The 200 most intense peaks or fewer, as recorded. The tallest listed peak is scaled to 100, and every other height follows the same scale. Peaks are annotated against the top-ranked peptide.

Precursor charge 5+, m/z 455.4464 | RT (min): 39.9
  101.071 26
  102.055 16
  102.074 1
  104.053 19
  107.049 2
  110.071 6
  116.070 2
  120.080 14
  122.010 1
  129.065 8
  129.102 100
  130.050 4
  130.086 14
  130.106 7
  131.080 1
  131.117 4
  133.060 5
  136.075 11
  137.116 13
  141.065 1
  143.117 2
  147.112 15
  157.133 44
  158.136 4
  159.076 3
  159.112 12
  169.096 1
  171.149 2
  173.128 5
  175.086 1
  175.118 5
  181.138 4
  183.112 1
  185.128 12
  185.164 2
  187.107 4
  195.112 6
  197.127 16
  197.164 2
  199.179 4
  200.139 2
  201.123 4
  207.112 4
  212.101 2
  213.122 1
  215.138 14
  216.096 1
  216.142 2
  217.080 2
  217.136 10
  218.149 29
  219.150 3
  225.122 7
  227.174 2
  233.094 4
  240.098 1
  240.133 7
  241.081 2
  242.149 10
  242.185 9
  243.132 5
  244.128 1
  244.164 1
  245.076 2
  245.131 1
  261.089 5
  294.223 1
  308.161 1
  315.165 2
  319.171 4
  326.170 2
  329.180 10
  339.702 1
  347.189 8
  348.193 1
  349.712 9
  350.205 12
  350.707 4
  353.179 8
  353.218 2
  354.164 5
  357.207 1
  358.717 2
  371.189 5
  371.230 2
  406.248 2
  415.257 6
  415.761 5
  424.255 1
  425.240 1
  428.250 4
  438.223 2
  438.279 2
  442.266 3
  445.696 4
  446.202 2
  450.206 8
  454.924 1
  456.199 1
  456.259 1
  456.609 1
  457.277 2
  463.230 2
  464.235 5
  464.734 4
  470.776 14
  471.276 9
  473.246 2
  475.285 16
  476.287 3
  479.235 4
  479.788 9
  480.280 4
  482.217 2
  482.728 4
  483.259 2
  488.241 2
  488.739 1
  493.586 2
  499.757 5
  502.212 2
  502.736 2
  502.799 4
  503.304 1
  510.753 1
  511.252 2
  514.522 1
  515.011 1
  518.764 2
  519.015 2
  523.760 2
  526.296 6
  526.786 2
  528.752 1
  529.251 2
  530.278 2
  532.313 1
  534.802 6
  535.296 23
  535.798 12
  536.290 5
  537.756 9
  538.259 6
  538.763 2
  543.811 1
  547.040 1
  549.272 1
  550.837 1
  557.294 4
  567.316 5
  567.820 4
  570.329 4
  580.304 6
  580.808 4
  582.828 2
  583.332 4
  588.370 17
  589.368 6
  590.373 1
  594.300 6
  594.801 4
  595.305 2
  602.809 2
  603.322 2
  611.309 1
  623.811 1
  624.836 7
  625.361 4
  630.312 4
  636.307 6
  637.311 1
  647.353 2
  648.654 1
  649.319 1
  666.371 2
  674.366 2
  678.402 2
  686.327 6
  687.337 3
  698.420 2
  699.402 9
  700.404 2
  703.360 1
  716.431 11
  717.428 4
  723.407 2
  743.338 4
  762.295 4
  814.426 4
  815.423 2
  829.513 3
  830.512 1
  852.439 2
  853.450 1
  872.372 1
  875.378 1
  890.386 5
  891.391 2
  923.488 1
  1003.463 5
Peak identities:
- y1, 147.112
- y2, 218.149
- y3, 347.189
- y4, 475.285
- y5, 588.370
- y6, 716.431
- y6++, 358.717
- y7, 829.513
- y7++, 415.257
- y9++, 543.811
- y15++, 923.488
- b2, 185.128
- b4, 428.250
- b5, 557.294
- b6, 686.327
- b7, 814.426
- b9++, 537.756
- b10++, 594.300
- y1-H2O, 129.102
- y1-NH3, 130.086
- y2-H2O, 200.139
- y2-NH3, 201.123
- y3-H2O, 329.180
- y4-H2O, 457.277
- y6-H2O, 698.420
- y6-NH3, 699.402
- y6-H2O++, 349.712
- y6-NH3++, 350.205
- y7-H2O++, 406.248
- y8-H2O++, 470.776
- y9-H2O++, 534.802
- y9-NH3++, 535.296
- b8-H2O++, 464.235
- b9-H2O++, 528.752
- b9-NH3++, 529.251
- b11-H2O++, 649.319
- a2, 157.133
- ELQ-H2O internal, 353.179
- LKE-H2O internal, 353.218
- ELQ internal, 371.189
- LKE internal, 371.230
- LKEA internal, 442.266
- KDEE internal, 502.212
- immonium Q, 101.071
- immonium E, 102.055
- immonium M, 104.053
- immonium Q isotope, 102.074
- y1-H2O isotope, 130.106
- a2 isotope, 158.136
- y2 isotope, 219.150
- y3 isotope, 348.193
- y6-NH3++ isotope, 350.707
- y7++ isotope, 415.761
- b8-H2O++ isotope, 464.734
- y8-H2O++ isotope, 471.276
- y4 isotope, 476.287
- y9-NH3++ isotope, 535.798
- b9++ isotope, 538.259
- b9++ 2nd isotope, 538.763
- y5 isotope, 589.368
- y5 2nd isotope, 590.373
- b10++ isotope, 594.801
- b10++ 2nd isotope, 595.305
- b6 isotope, 687.337
- y6-NH3 isotope, 700.404
- y6 isotope, 717.428
- b7 isotope, 815.423
- y7 isotope, 830.512
Putative peptide: ALKDEEKMELQEIQLKEAK, probability 99%
Mods: none
Elemental formula: C98H169N25O34S
Calculated monoisotopic mass: 2272.1984 Da
Precursor error: -1.2 ppm
Matched intensity: 57%
Source protein: Tropomyosin alpha-3 chain (TPM3, P06753)
Residues: 135-153
Species: Homo sapiens
Measured neutral mass: 2272.196 Da
Order not fixed by the main ion series: A1-L2, K3-D4, M8-E9, Q11-E12

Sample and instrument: The sample was sourced from Homo sapiens. Sample details: material: cell lysate; method: SILAC, Q Exactive; silac pair: MCF-10A vs MCF-7. The protein sample was treated with trypsin for digestion. Ion dissociation was performed by HCD.